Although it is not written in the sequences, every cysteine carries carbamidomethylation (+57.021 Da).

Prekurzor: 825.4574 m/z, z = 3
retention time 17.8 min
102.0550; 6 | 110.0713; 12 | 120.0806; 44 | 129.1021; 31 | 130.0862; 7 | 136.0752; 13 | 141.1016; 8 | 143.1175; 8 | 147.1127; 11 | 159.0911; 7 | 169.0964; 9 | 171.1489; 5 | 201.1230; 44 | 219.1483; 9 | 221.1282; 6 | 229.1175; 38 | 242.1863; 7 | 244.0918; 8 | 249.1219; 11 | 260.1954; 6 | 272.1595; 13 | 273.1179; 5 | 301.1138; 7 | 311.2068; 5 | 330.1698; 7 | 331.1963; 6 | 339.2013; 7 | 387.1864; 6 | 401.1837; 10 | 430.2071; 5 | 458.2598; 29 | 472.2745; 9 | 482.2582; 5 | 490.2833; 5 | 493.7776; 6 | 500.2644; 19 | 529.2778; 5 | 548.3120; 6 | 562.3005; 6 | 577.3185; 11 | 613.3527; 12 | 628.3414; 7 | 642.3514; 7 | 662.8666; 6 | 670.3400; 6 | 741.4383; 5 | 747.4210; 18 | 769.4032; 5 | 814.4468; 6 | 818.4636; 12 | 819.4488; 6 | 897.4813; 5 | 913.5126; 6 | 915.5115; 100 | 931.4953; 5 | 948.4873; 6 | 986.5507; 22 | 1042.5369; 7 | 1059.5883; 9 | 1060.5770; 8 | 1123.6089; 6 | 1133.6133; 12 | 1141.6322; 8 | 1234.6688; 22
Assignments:
147.1127,y(1)
490.2833,y(4)
577.3185,y(5)
747.4210,y(7)
818.4636,y(8)
915.5115,y(9)
458.2598,y(9)²⁺
986.5507,y(10)
493.7776,y(10)²⁺
1133.6133,y(11)
1234.6688,y(12)
931.4953,y(18)²⁺
1123.6089,y(22)²⁺
229.1175,b(2)
330.1698,b(3)
387.1864,b(4)
500.2644,b(5)
613.3527,b(6)
741.4383,b(7)
1141.6322,b(11)
129.1021,y(1)-H2O
130.0862,y(1)-NH3
472.2745,y(4)-H2O
482.2582,b(5)-H2O
662.8666,b(13)-NH3²⁺
201.1230,a(2)
819.4488,precursor-H2O³⁺
141.1016,int(AP-CO)
169.0964,int(AP)
221.1282,int(TF-CO)
242.1863,int(IK)
249.1219,int(TF)
272.1595,int(TGI)
339.2013,int(PAGL)
401.1837,int(PGM[Oxidation]V)
430.2071,int(KPGM[Oxidation])
102.0550,imm E
120.0806,imm F
Possible peptides: {"VETGIIKPGM[Oxidation]VVTFAPAGLSTE[Methyl]VK": 0.55}

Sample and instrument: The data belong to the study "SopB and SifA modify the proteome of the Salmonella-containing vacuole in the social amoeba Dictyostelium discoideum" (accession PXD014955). Species in the dataset: Dictyostelium discoideum and Salmonella enterica subsp. enterica serovar Typhimurium str. 14028S. Sample details: fraction: gel slice 7. Proteolysis was carried out with trypsin. The measurements used Q Exactive as the mass spectrometer and HCD for fragmentation.